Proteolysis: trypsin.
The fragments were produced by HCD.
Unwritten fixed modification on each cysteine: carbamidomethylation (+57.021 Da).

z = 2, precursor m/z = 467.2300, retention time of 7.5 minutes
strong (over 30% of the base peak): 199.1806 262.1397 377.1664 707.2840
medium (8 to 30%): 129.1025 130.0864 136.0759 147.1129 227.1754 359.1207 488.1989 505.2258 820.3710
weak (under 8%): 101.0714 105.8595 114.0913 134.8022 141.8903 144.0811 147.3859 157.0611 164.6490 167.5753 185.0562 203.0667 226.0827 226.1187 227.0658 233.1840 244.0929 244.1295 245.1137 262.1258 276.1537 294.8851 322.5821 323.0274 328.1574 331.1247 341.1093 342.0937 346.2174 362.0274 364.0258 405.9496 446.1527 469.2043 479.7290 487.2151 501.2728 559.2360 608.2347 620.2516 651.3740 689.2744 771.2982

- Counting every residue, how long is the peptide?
  Residue count: 8.

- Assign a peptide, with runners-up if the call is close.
  KDGEEIDK
Probability: 0.95

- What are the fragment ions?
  {"y1-H2O": 129.1025, "y1-NH3": 130.0864, "y1": 147.1129, "b2-H2O": 226.1187, "b2": 244.1295, "y2-NH3": 245.1137, "y2": 262.1397, "b5": 559.2360}

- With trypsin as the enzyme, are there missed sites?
  1; cleavage was missed after K1.

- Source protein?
  Myosin-binding protein C, slow-type (Mybpc1, A0A571BEN1), residues 844 to 851.